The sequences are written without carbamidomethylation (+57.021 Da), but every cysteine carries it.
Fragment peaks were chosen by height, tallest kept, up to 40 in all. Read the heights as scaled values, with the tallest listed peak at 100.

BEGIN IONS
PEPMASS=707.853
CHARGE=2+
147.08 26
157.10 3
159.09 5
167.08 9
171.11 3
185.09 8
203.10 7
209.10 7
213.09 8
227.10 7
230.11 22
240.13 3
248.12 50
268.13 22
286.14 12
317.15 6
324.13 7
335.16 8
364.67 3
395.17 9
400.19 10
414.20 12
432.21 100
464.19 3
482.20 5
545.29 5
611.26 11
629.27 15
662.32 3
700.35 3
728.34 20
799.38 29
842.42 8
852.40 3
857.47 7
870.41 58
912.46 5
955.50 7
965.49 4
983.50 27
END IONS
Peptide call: HADASFVAAIPSTQ
Certainty: 99%
Alternative assignments: none in contention
Formula: C62H95N17O21; Theoretical neutral mass: 1413.6888 Da; Intensity explained: 92%; Backbone bonds with an ion: 12 of 13; Neutral mass: 1413.691 Da
Peak assignments: y1 +Q = 147.08, y2 +T = 248.12, y3 +S = 335.16, y4 +P = 432.21, y5 +I = 545.29, b2 +HA = 209.10, b3 +D = 324.13, b4 +A = 395.17, b5 +S = 482.20, b6 +F = 629.27, b7 +V = 728.34, b7 2+ = 364.67, b8 +A = 799.38, b8 2+ = 400.19, b9 +A = 870.41, b10 +I = 983.50, y2-H2O = 230.11, y3-H2O = 317.15, y4-H2O = 414.20, b5-H2O = 464.19, b6-H2O = 611.26, b9-H2O = 852.40, b10-H2O = 965.49, a7 = 700.35, a9 = 842.42, a10 = 955.50, PS-CO internal = 157.10, PS-H2O internal = 167.08, VA internal = 171.11, PS internal = 185.09, PST-H2O internal = 268.13, PST internal = 286.14

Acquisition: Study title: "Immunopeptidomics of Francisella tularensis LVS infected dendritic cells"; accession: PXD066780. Take into account that no protease digestion was applied to these peptides. The measurements were made on Q Exactive.